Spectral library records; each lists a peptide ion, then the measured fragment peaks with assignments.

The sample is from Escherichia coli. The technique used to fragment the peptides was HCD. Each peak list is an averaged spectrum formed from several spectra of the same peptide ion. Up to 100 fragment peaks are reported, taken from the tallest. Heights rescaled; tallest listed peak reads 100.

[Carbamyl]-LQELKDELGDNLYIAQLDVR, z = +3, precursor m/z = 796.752
<pre>
<701.396, 100> [y6]
<814.481, 93> [y7]
<274.188, 81> [y2]
<977.544, 81> [y8]
<136.076, 52> [imm(Y)]
<270.145, 37>
<706.359, 37> [b12 2+]
<414.199, 30> [b3]
<175.120, 28> [y1]
<1184.599, 26>
<630.360, 26> [y5]
<129.103, 21> [a1]
<228.135, 20> [NL internal]
<249.161, 18> [LY-CO internal]
<285.157, 18> [b2]
<101.072, 16> [imm(Q)]
<1298.630, 14> [b11]
<242.151, 14> [QL internal]
<389.216, 13> [y3]
<885.435, 13>
<899.450, 12> [b7]
<157.134, 12> [IA-CO internal]
<342.178, 11>
<157.098, 11> [b1]
<527.286, 11> [b4]
<856.450, 10>
<502.300, 10> [y4]
<120.081, 10>
<1014.476, 10>
<772.347, 10>
<258.109, 10> [QE internal]
<200.103, 9> [AQ internal]
<371.194, 9> [QEL internal]
<287.099, 8> [GDN internal]
<185.129, 8> [IA internal]
<200.140, 8> [NL-CO internal]
<628.314, 8>
<1012.528, 8> [b8]
<697.848, 8> [b12-NH3 2+]
<277.155, 8> [LY internal]
<400.184, 7> [LGDN internal]
<115.051, 7>
<313.187, 7> [IAQ internal]
<684.857, 7>
<230.078, 6> [DN internal]
<1255.608, 6>
<1142.546, 6>
<486.258, 6> [ELKD internal]
<1281.602, 5> [b11-NH3]
<562.768, 5>
<770.403, 5> [b6]
<649.821, 5> [b11 2+]
<257.161, 5> [a2]
<129.066, 4>
<613.331, 4> [y5-NH3]
<518.226, 4>
<658.309, 4>
<619.802, 4>
<110.072, 4>
<960.515, 4> [y8-NH3]
<108.618, 4>
<158.093, 3> [y1-NH3]
<397.173, 3> [b3-NH3]
<892.445, 3>
<131.119, 3>
<882.418, 2> [b7-NH3]
<372.191, 2> [y3-NH3]
<814.324, 2>
<173.057, 2> [GD internal]
<242.078, 2>
<157.109, 2> [y1-H2O]
<119.050, 1>
</pre>
Confidence: 99%

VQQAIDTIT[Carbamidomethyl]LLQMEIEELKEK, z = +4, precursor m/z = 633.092
<pre>
<778.432, 100>
<671.366, 52>
<187.144, 41>
<727.908, 33>
<427.230, 29> [b4]
<228.134, 29> [b2]
<215.139, 28>
<756.389, 26> [b7]
<775.419, 24> [y6]
<1017.546, 19> [y8]
<540.315, 18> [b5]
<738.377, 18> [b7-H2O]
<356.193, 17> [b3]
<655.341, 14> [b6]
<606.314, 13>
<276.155, 13> [y2]
<1100.583, 13>
<834.974, 12>
<1341.725, 12>
<769.925, 10>
<258.145, 10> [y2-H2O]
<211.108, 10> [b2-NH3]
<212.103, 10>
<1211.618, 10>
<769.425, 9>
<428.218, 9> [QAID internal]
<1228.642, 9>
<999.539, 9> [y8-H2O]
<943.011, 9>
<781.445, 8>
<410.203, 8> [b4-NH3]
<404.251, 8> [y3]
<200.103, 7>
<614.825, 7>
<517.337, 7> [y4]
<256.663, 7>
<1083.557, 7>
<727.067, 7>
<311.135, 7>
<605.819, 6>
<885.500, 6>
<721.380, 6>
<313.187, 6> [QAI internal]
<934.006, 6>
<646.376, 6> [y5]
<662.362, 6>
<257.124, 5>
<539.320, 5>
<888.504, 5> [y7]
<195.076, 5>
<643.302, 5>
<199.180, 5>
<328.223, 5>
<550.795, 5>
<217.082, 5>
<242.150, 5>
<424.217, 5>
<185.128, 5>
<378.698, 5>
<229.118, 5>
<312.157, 5>
<240.134, 5>
<1039.536, 5>
<1152.617, 4>
<310.212, 4>
<753.452, 4>
<199.071, 4>
<512.238, 4>
<413.202, 4>
<197.128, 4>
<567.315, 4>
<653.849, 4>
<396.225, 4>
<240.098, 4>
<189.087, 4>
<328.161, 4> [QQA internal]
<511.253, 3>
<412.240, 3>
<938.482, 3>
<623.351, 3>
<952.511, 3>
<523.290, 3> [b5-NH3]
<705.382, 3>
<227.175, 3>
<719.401, 3>
<369.693, 3>
<721.728, 3>
<526.288, 3>
<201.123, 3>
<721.063, 3>
<194.081, 3>
<441.246, 3> [QQAI internal]
<356.155, 3>
<680.398, 3>
<1210.631, 3>
<185.165, 3>
<718.903, 3>
<910.486, 3>
<296.160, 3>
<431.214, 3>
</pre>
Confidence: 99%

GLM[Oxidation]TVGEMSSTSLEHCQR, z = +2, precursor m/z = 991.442
<pre>
<984.479, 100>
<1465.622, 35> [y13 13C]
<1464.616, 35> [y13]
<1147.521, 20> [y10]
<385.191, 19>
<1279.552, 16> [y11 13C]
<1278.545, 12> [y11]
<1564.684, 11> [y14 13C]
<543.248, 11> [y4]
<1582.785, 10>
<175.119, 10> [y1]
<1563.687, 9> [y14]
<403.200, 9>
<215.084, 8>
<1665.754, 8>
<872.406, 7> [y7]
<171.112, 7> [b2]
<302.153, 7>
<233.095, 7>
<1583.757, 6>
<1061.488, 6> [y9 13C]
<544.244, 6> [y4 13C]
<143.117, 6> [a2]
<1156.579, 6>
<973.443, 6> [y8]
<1060.477, 6> [y9]
<672.295, 5> [y5]
<1408.588, 5> [y12 13C]
<743.397, 3>
<1407.595, 3> [y12]
<1448.586, 3>
<406.186, 3> [y3]
<484.256, 3>
<504.011, 3>
<185.164, 2>
<974.434, 2> [y8 13C]
<205.099, 2>
<733.815, 2>
<700.297, 2>
<1768.826, 2>
<582.250, 2>
<785.357, 2> [y6]
<329.179, 2>
<1262.489, 2>
<227.101, 2>
<223.107, 2>
<136.075, 2>
<976.480, 2>
<257.133, 2>
<526.221, 2> [y4-NH3]
<469.172, 2>
<1446.604, 2> [y13-H2O]
<173.128, 2>
<213.160, 2>
<286.139, 2> [VGE internal]
<1069.552, 2>
<456.288, 2>
<428.211, 2>
<225.159, 2>
<254.151, 2> [b3-CH4SO]
<956.441, 2> [y8-NH3]
<192.015, 2>
<387.187, 2> [TVGE internal]
<543.320, 2>
<194.030, 2>
<240.135, 2> [TVG-H2O internal]
<311.137, 2>
<340.187, 1>
<272.125, 1>
<644.314, 1>
<353.217, 1>
<197.129, 1>
<228.133, 1>
<541.695, 1>
<388.705, 1>
<166.965, 1>
<162.737, 1>
<258.141, 1> [TVG internal]
<275.302, 1>
<167.893, 1>
</pre>
Confidence: 90%
Next best: GLMTVGEM[Oxidation]SSTSLEHCQR, probability 10%

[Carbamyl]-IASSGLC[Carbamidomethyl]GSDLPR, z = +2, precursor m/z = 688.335
<pre>
<120.082, 100>
<129.104, 94> [a1]
<157.098, 65> [b1]
<804.373, 64> [y7]
<228.137, 50> [b2]
<644.340, 48> [y6]
<136.077, 48>
<143.119, 45>
<272.174, 43> [y2]
<175.120, 36> [y1]
<385.258, 35> [y3]
<974.480, 34> [y9]
<110.073, 31>
<441.211, 29> [b5-H2O]
<159.093, 26>
<1061.517, 26> [y10]
<102.056, 23>
<1219.585, 22> [y12]
<183.114, 21>
<1148.547, 21> [y11]
<315.167, 20> [b3]
<302.802, 19>
<297.158, 18> [b3-H2O]
<917.461, 18> [y8]
<832.490, 17>
<159.078, 15> [AS internal]
<147.114, 14>
<185.129, 13>
<133.044, 12> [imm(C(cam))]
<229.096, 10>
<181.098, 10>
<899.506, 9>
</pre>
Confidence: 99%